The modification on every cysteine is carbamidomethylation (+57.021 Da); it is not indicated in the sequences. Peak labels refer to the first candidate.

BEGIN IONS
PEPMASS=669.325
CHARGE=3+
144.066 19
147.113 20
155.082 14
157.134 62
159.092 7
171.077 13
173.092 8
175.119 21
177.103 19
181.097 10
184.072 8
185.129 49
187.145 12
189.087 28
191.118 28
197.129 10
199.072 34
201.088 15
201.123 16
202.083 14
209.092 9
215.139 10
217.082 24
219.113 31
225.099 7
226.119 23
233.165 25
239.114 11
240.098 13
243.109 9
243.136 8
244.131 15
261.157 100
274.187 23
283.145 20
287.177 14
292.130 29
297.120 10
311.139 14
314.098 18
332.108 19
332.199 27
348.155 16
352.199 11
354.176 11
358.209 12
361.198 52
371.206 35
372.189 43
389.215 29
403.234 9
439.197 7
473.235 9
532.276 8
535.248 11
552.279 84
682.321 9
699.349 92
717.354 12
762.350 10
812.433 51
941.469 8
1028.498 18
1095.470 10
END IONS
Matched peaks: 147.113 = y1; 157.134 = a2; 173.092 = int. AE-CO; 184.072 = int. NS-H2O; 185.129 = b2; 189.087 = int. SE-CO; 191.118 = int. AF-CO; 199.072 = int. SE-H2O; 201.088 = int. AE; 202.083 = int. NS; 215.139 = int. EL-CO; 217.082 = int. SE; 219.113 = int. AF; 243.109 = int. QN; 243.136 = int. EL; 244.131 = y2-NH3; 261.157 = y2; 283.145 = int. FY-CO; 292.130 = int. YQ; 311.139 = int. FY; 332.199 = b3; 348.155 = int. FAE; 371.206 = y3-H2O; 372.189 = y3-NH3; 389.215 = y3; 403.234 = b4; 439.197 = int. FYQ; 532.276 = b5; 535.248 = y4-NH3; 552.279 = y4; 682.321 = y5-NH3; 699.349 = y5; 717.354 = b7; 812.433 = y6; 941.469 = y7; 1028.498 = y8
Top hit: LAFAEQGFNSELFYQNK
Confidence: confident, 99%
Other possibilities: none
Modifications: none; Formula: C93H132N22O28; Monoisotopic mass: 2004.9581 Da; Intensity explained: 70%; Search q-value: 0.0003; Source protein: Eukaryotic translation initiation factor 5B (SMACR_01718, A0A8S9A5E6); Observed mass: 2004.953 Da; Order not fixed by the main ion series: L1-A2, Q6-G7, F8-N9

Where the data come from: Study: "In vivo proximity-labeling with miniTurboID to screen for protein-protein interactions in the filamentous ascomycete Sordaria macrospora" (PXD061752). Sample origin: Sordaria macrospora. Experimental condition: material: mycelium, biotin affinity-enriched proteins; medium: Biomalt maize medium. For digestion, trypsin was used. The instrument was Q Exactive HF. Fragment m/z values are singly charged equivalents where a charge could be assigned, and as recorded otherwise.